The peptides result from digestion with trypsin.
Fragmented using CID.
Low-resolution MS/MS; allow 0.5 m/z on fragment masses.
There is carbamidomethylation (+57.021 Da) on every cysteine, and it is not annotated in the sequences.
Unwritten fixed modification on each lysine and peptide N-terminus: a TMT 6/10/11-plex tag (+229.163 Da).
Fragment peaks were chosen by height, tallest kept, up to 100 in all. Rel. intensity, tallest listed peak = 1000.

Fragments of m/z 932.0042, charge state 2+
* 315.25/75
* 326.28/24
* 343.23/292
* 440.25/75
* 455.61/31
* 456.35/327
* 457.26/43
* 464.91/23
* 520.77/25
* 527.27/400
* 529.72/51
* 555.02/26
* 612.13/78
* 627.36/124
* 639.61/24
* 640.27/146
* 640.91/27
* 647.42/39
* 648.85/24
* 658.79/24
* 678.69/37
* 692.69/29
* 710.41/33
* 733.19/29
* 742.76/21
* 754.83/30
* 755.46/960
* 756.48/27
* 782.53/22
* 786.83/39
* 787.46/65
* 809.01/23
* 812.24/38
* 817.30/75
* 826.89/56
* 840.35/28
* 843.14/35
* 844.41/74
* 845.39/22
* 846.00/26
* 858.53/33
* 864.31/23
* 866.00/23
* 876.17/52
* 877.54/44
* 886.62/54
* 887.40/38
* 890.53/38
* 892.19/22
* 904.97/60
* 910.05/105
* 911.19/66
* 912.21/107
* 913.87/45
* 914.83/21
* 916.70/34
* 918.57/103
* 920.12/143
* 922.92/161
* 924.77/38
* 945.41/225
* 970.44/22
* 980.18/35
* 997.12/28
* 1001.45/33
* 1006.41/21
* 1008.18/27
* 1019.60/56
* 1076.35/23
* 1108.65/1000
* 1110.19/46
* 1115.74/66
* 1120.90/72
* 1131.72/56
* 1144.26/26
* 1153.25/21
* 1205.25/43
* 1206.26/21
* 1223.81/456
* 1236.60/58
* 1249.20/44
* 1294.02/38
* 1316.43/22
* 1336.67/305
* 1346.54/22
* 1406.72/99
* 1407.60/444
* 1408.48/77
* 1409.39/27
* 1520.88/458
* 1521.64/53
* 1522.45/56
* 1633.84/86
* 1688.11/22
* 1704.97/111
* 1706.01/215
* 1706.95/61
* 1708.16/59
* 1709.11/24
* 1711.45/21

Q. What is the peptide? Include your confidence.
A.
- LLAIDYTGCGINPAR, probability 99%

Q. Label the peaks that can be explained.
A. a1 315.25, y3-NH3 326.28, y3 or b1 343.23, y4-NH3 440.25, b2 456.35, y4 457.26, b3 527.27, y6 627.36, b4 640.27, b5 755.46, b5 isotope 756.48, y7 787.46, y8 844.41, y8 isotope 845.39, a6 890.53, b6 918.57, prec-H2O^2 922.92, y9 945.41, b7 1019.60, y10 1108.65, b9 1236.60, y12 1336.67, b11 1406.72, y13 1407.60, y13 isotope 1408.48, y14 or b12 1520.88

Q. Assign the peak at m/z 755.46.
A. Peak at m/z 755.46, assigned b5: the first 5 residues (LLAID), charge 1+.

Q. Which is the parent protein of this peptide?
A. Aquaporin-1 (AQP1, P29972, Homo sapiens), residues 181 to 195; the same sequence is also encoded elsewhere (other genes: 1).

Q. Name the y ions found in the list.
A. y4, y6, y7, y8, y9, y10, y12 and y13.

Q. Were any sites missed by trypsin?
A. Zero.